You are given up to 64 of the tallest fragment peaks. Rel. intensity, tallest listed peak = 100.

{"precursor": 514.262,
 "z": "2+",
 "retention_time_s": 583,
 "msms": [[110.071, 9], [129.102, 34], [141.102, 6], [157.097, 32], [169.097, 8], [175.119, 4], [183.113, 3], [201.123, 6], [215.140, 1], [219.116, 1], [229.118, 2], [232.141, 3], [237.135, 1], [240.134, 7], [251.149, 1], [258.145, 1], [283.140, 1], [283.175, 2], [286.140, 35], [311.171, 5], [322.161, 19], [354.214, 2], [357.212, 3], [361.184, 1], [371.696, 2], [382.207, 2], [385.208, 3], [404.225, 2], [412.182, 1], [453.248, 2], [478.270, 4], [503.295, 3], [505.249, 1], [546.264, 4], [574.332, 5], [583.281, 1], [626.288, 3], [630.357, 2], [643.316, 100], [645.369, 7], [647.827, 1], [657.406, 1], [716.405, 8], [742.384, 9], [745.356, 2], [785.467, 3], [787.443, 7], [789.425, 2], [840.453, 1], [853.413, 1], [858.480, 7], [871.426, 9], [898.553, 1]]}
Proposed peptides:
#1 GVEVPGQEGR	very high
Elemental formula: C42H70N14O16
Calculated monoisotopic mass: 1026.5094 Da
Intensity explained: 72%
Residues whose order the peaks leave open: G1-V2, G6-Q7
Annotated peaks: 129.102 a2, 157.097 b2, 175.119 y1, 201.123 int(VE-CO), 229.118 int(VE), 232.141 y2, 258.145 a3, 283.140 int(PGQ), 286.140 b3, 322.161 y6 2+, 357.212 a4, 361.184 y3, 371.696 y7 2+, 382.207 int(VPGQ), 385.208 b4, 412.182 int(PGQE), 546.264 y5, 626.288 y6-NH3, 643.316 y6, 742.384 y7, 853.413 b9, 871.426 y8

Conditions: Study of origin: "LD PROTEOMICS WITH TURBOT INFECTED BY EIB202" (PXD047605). Source species: Scophthalmus maximus. Sample details: material: liver lipid droplets; time: 48 hours post-injection; treatment: PBS injection (control). The proteins were cleaved with trypsin. Instrument used: Q Exactive HF. Fragmentation used: HCD.